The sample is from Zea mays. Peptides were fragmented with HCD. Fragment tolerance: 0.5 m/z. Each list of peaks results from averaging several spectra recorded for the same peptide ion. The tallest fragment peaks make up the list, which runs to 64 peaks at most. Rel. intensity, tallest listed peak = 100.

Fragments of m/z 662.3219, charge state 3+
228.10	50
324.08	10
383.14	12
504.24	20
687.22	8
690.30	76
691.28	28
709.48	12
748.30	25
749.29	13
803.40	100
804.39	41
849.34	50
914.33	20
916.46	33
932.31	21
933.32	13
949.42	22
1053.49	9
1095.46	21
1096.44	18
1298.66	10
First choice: DTFWHSSAHILGESIER, probable
Modified residues: none
Calculated monoisotopic mass: 1983.9439 Da
Stretches of unproven order: D1-H5, S6-A8, G12-E13, S14-R17
Assigned peaks:
504.24 → y4
690.30 → y6
803.40 → y7
916.46 → y8
1053.49 → y9
1298.66 → y12
687.22 → b5
932.31 → b8
709.48 → y13-H2O(2+)
914.33 → b8-H2O
691.28 → y6 M+1
804.39 → y7 M+1
933.32 → b8 M+1